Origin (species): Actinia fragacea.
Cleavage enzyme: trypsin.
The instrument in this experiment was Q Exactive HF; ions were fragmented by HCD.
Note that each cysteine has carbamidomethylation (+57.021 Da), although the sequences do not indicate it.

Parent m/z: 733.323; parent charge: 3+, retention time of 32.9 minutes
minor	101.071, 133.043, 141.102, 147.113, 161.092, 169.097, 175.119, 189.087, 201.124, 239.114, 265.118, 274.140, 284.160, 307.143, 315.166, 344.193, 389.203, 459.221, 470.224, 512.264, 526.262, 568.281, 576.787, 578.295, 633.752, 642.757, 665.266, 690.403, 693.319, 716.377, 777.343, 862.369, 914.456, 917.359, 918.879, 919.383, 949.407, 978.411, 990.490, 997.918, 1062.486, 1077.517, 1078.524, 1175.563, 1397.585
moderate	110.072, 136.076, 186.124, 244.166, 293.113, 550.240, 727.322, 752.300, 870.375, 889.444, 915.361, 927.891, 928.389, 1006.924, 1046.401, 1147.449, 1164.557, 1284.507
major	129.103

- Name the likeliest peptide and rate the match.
  GKGTN[+0.9840]GEGVLHTMYSDGACSR, 99%

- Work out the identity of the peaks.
  175.119: y1
550.240: y5
665.266: y6
752.300: y7
915.361: y8
1046.401: y9
1147.449: y10
1284.507: y11
642.757: y11++
1397.585: y12
777.343: y14++
870.375: y16++
927.891: y17++
978.411: y18++
1006.924: y19++
186.124: b2
344.193: b4
459.221: b5
914.456: b10
526.262: b11++
576.787: b12++
633.752: y11-H2O++
918.879: y17-H2O++
919.383: y17-NH3++
997.918: y19-H2O++
169.097: b2-NH3
727.322: parent-H2O+++
239.114: HT internal
110.072: imm H
133.043: imm C(cam)
136.076: imm Y
928.389: y17++ isotope